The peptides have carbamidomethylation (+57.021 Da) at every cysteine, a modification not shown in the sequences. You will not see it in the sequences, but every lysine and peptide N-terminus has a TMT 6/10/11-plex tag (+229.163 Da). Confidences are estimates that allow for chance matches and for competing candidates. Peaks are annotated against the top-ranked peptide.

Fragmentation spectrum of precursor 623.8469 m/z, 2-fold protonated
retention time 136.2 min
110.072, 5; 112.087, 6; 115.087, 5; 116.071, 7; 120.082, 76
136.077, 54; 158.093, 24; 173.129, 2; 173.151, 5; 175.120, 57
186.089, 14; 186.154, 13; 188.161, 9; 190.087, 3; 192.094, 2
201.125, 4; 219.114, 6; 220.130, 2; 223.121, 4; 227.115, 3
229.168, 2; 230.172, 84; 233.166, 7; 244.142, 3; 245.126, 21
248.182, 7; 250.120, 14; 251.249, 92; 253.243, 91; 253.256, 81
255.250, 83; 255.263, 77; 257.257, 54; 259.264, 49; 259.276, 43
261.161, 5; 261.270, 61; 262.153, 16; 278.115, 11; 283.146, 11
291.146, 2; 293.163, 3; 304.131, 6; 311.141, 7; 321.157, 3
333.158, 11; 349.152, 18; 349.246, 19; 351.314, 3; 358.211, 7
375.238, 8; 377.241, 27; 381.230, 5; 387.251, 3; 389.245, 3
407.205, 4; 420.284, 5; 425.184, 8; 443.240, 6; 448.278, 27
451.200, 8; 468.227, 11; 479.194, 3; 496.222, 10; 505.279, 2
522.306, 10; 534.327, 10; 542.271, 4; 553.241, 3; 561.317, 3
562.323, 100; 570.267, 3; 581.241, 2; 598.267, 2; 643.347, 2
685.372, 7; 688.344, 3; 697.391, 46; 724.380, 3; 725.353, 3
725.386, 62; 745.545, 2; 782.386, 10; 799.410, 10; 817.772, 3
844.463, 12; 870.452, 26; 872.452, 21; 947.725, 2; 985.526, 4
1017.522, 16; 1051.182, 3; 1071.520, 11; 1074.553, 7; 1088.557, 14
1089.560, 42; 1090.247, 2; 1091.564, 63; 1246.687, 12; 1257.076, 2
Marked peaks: y1 +R (175.120); y2 +S (262.153); y3 +L (375.238); y4 +F (522.306); y5 +Y (685.372); y6 +N (799.410); y7 +A (870.452); b1 +F (377.241); b2 +A (448.278); b3 +N (562.323); b4 +Y (725.386); b5 +F (872.452); y1-NH3 (158.093); y2-H2O (244.142); y2-NH3 (245.126); y3-NH3 (358.211); y4-NH3 (505.279); y6-NH3 (782.386); a1 (349.246); a2 (420.284); a3 (534.327); a4 (697.391); a5 (844.463); precursor (1246.687); int ANY (349.152); int NYF (425.184); int ANYF (496.222); imm(R-NH3) (112.087); imm(F) (120.082); imm(Y) (136.077); intact tag (230.172)
ID: FANYFLSR [secure]
Elemental formula: C57[13C]4H88N13[15N]O14; Theoretical neutral mass: 1245.6709 Da; Explained intensity: 43%; Precursor neutral mass: 1245.679 Da; Order not shown by the fragments: none

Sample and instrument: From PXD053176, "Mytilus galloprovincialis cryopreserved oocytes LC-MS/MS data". Biological source: Mytilus galloprovincialis. Experimental condition: material: oocytes; multiplexed conditions: seawater control, DMSO 1.5 M, ethylene glycol 1.5 M, each cryoprotectant with flash freezing or monitored slow freezing; fraction: 8. Peptides were produced with trypsin as the protease. Acquired on LTQ Orbitrap Elite.